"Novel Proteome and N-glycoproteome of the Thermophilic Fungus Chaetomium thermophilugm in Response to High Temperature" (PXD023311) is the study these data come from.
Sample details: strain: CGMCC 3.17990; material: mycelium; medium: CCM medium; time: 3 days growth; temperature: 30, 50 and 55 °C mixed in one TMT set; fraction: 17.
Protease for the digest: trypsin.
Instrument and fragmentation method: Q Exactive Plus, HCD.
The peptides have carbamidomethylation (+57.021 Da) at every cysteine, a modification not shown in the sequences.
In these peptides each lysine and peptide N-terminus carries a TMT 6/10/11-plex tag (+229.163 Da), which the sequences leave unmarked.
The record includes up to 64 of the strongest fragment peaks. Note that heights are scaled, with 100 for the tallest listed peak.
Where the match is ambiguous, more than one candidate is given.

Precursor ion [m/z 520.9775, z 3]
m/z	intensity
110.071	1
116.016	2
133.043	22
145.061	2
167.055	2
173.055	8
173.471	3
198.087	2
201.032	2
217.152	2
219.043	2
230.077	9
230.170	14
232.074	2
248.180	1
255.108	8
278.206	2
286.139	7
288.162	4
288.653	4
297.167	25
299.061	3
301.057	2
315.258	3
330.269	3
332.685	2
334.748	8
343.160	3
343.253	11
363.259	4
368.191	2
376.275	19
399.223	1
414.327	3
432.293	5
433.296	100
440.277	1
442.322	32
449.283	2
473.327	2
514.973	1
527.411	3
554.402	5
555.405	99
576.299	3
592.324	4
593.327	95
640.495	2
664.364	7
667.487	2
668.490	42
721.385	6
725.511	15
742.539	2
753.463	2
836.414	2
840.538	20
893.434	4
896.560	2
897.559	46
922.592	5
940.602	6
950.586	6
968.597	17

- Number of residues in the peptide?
  11 residues.

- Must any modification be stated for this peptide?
  No.

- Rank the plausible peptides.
  LVLLGDGACGK - 85% or LVIIGDGACGK - 10%

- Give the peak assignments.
  133.043: immonium C(cam) | 145.061: GD-CO internal | 173.055: GD internal | 217.152: y2 2+ | 230.077: GDG internal | 230.170: intact tag | 232.074: AC internal | 286.139: LGD internal | 288.653: y3-NH3 2+ | 297.167: y3 2+ | 315.258: a1 | 332.685: y4 2+ | 343.160: LGDG internal | 343.253: b1 | 376.275: y1 | 399.223: LLGD internal | 414.327: a2 | 433.296: y2 | 442.322: b2 | 514.973: precursor-H2O 3+ | 527.411: a3 | 555.405: b3 | 576.299: y3-NH3 | 593.327: y3 | 640.495: a4 | 664.364: y4 | 668.490: b4 | 721.385: y5 | 725.511: b5 | 836.414: y6 | 840.538: b6 | 893.434: y7 | 897.559: b7 | 940.602: a8 | 950.586: b8-H2O | 968.597: b8